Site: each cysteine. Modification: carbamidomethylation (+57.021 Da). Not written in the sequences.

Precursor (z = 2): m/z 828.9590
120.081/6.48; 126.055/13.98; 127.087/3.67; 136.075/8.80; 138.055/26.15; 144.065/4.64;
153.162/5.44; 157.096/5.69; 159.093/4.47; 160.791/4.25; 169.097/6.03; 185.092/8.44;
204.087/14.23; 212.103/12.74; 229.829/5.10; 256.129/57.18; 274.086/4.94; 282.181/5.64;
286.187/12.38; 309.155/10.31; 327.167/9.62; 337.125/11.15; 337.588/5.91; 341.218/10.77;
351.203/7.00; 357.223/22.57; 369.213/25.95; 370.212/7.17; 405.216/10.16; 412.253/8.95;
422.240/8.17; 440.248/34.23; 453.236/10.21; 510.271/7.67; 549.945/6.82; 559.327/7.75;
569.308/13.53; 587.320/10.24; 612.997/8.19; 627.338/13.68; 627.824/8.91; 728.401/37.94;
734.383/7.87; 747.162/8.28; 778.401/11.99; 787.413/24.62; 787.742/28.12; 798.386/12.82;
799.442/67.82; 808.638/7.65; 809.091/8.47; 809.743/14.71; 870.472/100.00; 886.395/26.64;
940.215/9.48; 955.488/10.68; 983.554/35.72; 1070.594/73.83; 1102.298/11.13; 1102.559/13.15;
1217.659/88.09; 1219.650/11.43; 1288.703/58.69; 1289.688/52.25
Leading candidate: SPALAFSLAATAQAAPR[Methyl]
Confidence in the match: 0.99
Formula: C74H121N21O22
Calculated mass: 1655.8995 Da
Matched intensity: 59%
Bonds covered: 11 of 16
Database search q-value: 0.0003
Protein match: KH domain-containing RNA-binding protein QKI (QKI, Q96PU8)
Protein positions: 211-227
Protein's organism: Homo sapiens
Precursor neutral mass: 1655.903 Da
Ions assigned:
120.081/6.48 <immonium F>; 126.055/13.98 <?>; 127.087/3.67 <?>; 136.075/8.80 <?>; 138.055/26.15 <?>; 144.065/4.64 <?>;
153.162/5.44 <?>; 157.096/5.69 <a2+>; 159.093/4.47 <?>; 160.791/4.25 <?>; 169.097/6.03 <internal-PA>; 185.092/8.44 <b2+>;
204.087/14.23 <?>; 212.103/12.74 <?>; 229.829/5.10 <?>; 256.129/57.18 <b3+>; 274.086/4.94 <?>; 282.181/5.64 <internal-PAL>;
286.187/12.38 <y2+>; 309.155/10.31 <?>; 327.167/9.62 <?>; 337.125/11.15 <?>; 337.588/5.91 <?>; 341.218/10.77 <a4+>;
351.203/7.00 <b4-H2O+>; 357.223/22.57 <y3+>; 369.213/25.95 <b4+>; 370.212/7.17 <?>; 405.216/10.16 <?>; 412.253/8.95 <a5+>;
422.240/8.17 <b5-H2O+>; 440.248/34.23 <b5+>; 453.236/10.21 <?>; 510.271/7.67 <?>; 549.945/6.82 <?>; 559.327/7.75 <?>;
569.308/13.53 <b6-H2O+>; 587.320/10.24 <b6+>; 612.997/8.19 <?>; 627.338/13.68 <?>; 627.824/8.91 <?>; 728.401/37.94 <y7+>;
734.383/7.87 <?>; 747.162/8.28 <?>; 778.401/11.99 <?>; 787.413/24.62 <?>; 787.742/28.12 <?>; 798.386/12.82 <?>;
799.442/67.82 <y8+>; 808.638/7.65 <?>; 809.091/8.47 <?>; 809.743/14.71 <?>; 870.472/100.00 <y9+>; 886.395/26.64 <?>;
940.215/9.48 <?>; 955.488/10.68 <?>; 983.554/35.72 <y10+>; 1070.594/73.83 <y11+>; 1102.298/11.13 <?>; 1102.559/13.15 <?>;
1217.659/88.09 <y12+>; 1219.650/11.43 <?>; 1288.703/58.69 <y13+>; 1289.688/52.25 <?>

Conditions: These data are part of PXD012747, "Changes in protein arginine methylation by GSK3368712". The sample originates from Homo sapiens. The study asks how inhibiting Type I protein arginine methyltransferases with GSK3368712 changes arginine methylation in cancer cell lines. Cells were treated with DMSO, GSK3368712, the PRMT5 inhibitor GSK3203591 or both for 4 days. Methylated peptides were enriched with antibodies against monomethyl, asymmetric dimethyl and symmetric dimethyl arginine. Enzymatic digestion was performed using trypsin. Fragmentation technique: HCD.